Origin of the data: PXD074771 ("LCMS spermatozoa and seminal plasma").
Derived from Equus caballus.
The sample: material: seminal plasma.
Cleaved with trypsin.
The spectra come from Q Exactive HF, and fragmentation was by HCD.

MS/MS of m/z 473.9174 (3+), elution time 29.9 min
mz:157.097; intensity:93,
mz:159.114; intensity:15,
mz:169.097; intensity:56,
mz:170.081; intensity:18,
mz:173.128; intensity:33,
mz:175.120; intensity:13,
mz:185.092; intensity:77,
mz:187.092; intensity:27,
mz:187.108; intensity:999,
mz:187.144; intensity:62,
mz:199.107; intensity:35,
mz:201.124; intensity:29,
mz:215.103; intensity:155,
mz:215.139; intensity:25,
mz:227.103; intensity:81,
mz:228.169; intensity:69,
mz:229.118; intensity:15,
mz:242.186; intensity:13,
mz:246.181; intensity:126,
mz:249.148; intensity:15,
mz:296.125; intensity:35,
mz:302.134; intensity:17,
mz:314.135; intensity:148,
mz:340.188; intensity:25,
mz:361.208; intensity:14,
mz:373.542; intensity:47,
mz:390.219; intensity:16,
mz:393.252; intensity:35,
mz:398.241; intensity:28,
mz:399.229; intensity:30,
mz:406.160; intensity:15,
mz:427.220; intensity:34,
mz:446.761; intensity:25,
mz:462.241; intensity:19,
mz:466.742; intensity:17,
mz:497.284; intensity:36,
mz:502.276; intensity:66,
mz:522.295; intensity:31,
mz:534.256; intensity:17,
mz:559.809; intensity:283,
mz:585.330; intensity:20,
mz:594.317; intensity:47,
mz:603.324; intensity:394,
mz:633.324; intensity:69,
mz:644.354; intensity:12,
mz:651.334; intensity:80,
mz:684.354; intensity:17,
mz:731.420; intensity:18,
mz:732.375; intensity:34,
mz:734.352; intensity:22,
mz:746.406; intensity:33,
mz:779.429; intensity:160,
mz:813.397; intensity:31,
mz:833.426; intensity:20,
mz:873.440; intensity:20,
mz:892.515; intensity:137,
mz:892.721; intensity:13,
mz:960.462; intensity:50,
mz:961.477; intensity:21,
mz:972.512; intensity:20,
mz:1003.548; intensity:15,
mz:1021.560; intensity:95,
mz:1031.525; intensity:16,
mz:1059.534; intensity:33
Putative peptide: DVSPEIKEEFVK
Estimated probability: 70%
Other contenders: DVSPELKEEFVK 30%
Mass alone cannot separate the I and L versions.
Neutral mass: 1418.730 Da
Fragment ions, taking the likeliest candidate: int(SP-CO) at 157.097; int(SP) at 185.092; a2 at 187.108; int(PE-CO) at 199.107; b2 at 215.103; int(PE) at 227.103; y2-H2O at 228.169; int(IK) at 242.186; y2 at 246.181; int(SPE-H2O) at 296.125; b3 at 302.134; int(SPE) at 314.135; int(PEI) at 340.188; y9 3+ at 373.542; y6 2+ at 390.219; y3 at 393.252; int(EEF) at 406.160; int(SPEI) at 427.220; y7 2+ at 446.761; y8-H2O 2+ at 502.276; y4 at 522.295; int(KEEF) at 534.256; y9 2+ at 559.809; y10-H2O 2+ at 594.317; y10 2+ at 603.324; y5-H2O at 633.324; y5 at 651.334; y6 at 779.429; y7 at 892.515; y8-H2O at 1003.548; y8 at 1021.560